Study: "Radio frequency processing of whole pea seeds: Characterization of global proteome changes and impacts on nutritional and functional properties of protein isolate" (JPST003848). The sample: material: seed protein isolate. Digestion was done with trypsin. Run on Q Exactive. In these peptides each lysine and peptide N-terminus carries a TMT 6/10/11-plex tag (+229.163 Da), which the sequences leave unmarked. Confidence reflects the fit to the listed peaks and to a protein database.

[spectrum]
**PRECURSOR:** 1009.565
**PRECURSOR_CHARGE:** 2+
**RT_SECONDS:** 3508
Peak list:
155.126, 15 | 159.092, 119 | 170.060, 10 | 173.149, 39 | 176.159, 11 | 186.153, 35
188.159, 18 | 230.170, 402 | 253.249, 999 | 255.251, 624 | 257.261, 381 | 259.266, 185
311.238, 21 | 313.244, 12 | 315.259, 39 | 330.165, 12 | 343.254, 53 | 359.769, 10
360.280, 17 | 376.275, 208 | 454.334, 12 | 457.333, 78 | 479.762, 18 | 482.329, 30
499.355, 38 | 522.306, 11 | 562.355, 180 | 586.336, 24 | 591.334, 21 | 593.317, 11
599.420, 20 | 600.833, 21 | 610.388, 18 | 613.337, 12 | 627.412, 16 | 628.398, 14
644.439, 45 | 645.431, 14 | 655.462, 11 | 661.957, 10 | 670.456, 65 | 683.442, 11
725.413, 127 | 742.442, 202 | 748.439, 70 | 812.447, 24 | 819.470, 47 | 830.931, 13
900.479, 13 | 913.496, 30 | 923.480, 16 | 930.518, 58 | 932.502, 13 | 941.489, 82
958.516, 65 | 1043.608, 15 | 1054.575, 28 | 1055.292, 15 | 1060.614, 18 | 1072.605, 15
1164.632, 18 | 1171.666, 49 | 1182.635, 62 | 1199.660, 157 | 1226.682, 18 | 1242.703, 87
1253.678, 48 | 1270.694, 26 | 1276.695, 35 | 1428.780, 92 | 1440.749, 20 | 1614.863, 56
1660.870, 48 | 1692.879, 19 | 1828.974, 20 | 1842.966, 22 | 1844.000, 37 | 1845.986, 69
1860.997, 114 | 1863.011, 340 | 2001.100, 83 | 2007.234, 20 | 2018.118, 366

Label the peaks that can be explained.
159.092: imm(W), 230.170: whole tag, 315.259: a1, 330.165: internal SEL, 343.254: b1, 376.275: y1, 479.762: b6++, 482.329: b2-NH3, 499.355: b2, 562.355: y2, 599.420: a3, 610.388: b3-NH3, 627.412: b3, 725.413: b4-NH3, 742.442: b4, 748.439: y3, 812.447: b5-NH3, 819.470: y4, 930.518: a6, 941.489: b6-NH3, 958.516: b6, 1054.575: b7-NH3, 1060.614: y6, 1171.666: a8, 1182.635: b8-NH3, 1199.660: b8, 1242.703: a9, 1253.678: b9-NH3, 1270.694: b9, 1276.695: y8, 2018.118: prec

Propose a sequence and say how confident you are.
LRQDSELQAWWK
How sure: 99%

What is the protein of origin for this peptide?
Seed linoleate 9S-lipoxygenase-3 (LOX1.3, P09918, Pisum sativum), residues 662 to 673 (not unique: other genes encoding it, 2).

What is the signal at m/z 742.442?
It is b4 at m/z 742.442: the first 4 residues (LRQD), charge 1+.